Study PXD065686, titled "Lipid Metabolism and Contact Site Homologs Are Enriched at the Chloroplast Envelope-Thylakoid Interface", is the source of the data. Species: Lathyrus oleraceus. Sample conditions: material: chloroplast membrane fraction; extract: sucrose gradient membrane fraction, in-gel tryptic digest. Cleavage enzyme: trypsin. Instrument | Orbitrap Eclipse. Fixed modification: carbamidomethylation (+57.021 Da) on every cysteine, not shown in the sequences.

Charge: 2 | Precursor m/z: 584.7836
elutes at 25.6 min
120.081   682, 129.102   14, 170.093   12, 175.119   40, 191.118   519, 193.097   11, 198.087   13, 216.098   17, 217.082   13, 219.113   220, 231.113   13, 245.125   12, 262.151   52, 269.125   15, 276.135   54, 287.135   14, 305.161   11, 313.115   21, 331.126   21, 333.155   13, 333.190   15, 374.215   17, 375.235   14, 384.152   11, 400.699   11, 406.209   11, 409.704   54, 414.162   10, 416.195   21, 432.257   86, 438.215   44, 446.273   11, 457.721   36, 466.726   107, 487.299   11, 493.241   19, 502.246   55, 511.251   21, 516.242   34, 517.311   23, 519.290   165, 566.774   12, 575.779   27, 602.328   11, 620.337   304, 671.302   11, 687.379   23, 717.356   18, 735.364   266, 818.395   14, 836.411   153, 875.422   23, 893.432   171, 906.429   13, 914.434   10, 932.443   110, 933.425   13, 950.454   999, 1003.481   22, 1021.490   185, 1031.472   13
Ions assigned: 175.119 is y1 +R, 262.151 is y2 +S, 375.235 is y3 +L, 432.257 is y4 +G, 519.290 is y5 +S, 620.337 is y6 +T, 735.364 is y7 +D, 836.411 is y8 +T, 893.432 is y9 +G, 950.454 is y10 +G, 1021.490 is y11 +A, 511.251 is y11^2, 219.113 is b2 +FA, 276.135 is b3 +G, 333.155 is b4 +G, 245.125 is y2-17, 602.328 is y6-18, 717.356 is y7-18, 818.395 is y8-18, 409.704 is y8-18^2, 875.422 is y9-18, 438.215 is y9-18^2, 932.443 is y10-18, 933.425 is y10-17, 466.726 is y10-18^2, 1003.481 is y11-18, 502.246 is y11-18^2, 416.195 is b5-18, 191.118 is a2, 305.161 is a4, 575.779 is precursor-18^2, 198.087 is internal GGT-18, 216.098 is internal GGT, 217.082 is internal TD, 287.135 is internal AGGT, 331.126 is internal GGTD, 120.081 is immonium F
Interpretation: FAGGTDTSGLSR - 0.99
Formula: C48H77N15O19
Calculated monoisotopic mass: 1167.5520 Da
Backbone bonds with an ion: 11 of 11
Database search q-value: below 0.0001
Protein: Mitochondrial carnitine/acylcarnitine carrier-like protein (KIW84_043524, A0A9D4XIK2)
Protein's organism: Pisum sativum
Order not fixed by the main ion series: none